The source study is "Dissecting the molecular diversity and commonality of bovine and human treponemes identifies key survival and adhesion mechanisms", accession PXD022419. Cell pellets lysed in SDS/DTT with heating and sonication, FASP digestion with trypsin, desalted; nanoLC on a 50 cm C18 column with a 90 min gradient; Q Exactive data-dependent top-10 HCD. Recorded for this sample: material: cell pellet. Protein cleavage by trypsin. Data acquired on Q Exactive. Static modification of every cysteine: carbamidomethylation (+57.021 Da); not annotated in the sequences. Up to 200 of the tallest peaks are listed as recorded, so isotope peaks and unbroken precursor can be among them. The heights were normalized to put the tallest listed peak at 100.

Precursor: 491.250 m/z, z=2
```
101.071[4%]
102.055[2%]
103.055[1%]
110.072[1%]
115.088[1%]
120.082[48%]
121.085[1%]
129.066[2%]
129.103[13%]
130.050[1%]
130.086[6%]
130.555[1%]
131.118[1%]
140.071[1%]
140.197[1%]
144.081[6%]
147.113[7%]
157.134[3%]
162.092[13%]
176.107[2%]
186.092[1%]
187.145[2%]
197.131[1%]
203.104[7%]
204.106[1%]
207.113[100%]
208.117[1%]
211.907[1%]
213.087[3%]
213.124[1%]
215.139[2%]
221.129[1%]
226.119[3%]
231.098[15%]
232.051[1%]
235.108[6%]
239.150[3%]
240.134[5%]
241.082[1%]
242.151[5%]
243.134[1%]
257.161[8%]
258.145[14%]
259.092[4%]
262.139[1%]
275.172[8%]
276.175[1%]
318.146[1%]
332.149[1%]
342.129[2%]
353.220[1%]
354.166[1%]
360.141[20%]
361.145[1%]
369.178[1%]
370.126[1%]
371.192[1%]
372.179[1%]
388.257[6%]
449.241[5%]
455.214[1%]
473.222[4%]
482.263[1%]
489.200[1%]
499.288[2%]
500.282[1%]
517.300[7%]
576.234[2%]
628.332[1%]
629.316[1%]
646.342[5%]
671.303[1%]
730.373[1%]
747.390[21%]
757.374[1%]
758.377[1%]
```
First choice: SFTEELQK
Match confidence: 99%
PTMs: none
Formula: C43H68N10O16
Monoisotopic mass: 980.4815 Da
Order taken from the database: S1-F2
Annotated peaks: 147.113 is y1+ | 275.172 is y2+ | 388.257 is y3+ | 517.300 is y4+ | 646.342 is y5+ | 747.390 is y6+ | 235.108 is b2+ | 129.103 is y1-H2O+ | 130.086 is y1-NH3+ | 257.161 is y2-H2O+ | 258.145 is y2-NH3+ | 499.288 is y4-H2O+ | 628.332 is y5-H2O+ | 629.316 is y5-NH3+ | 318.146 is b3-H2O+ | 576.234 is b5-H2O+ | 207.113 is a2+ | 203.104 is TE-CO internal | 213.087 is TE-H2O internal | 215.139 is EL-CO internal | 231.098 is TE internal | 241.082 is EE-H2O internal | 242.151 is LQ internal | 243.134 is EL internal | 259.092 is EE internal | 342.129 is TEE-H2O internal | 354.166 is EEL-H2O internal | 360.141 is TEE internal | 371.192 is ELQ internal | 372.179 is EEL internal | 473.222 is TEEL internal | 101.071 is immonium Q | 102.055 is immonium E | 120.082 is immonium F | 121.085 is immonium F 13C | 204.106 is TE-CO internal 13C | 208.117 is a2+ 13C | 276.175 is y2+ 13C | 361.145 is TEE internal 13C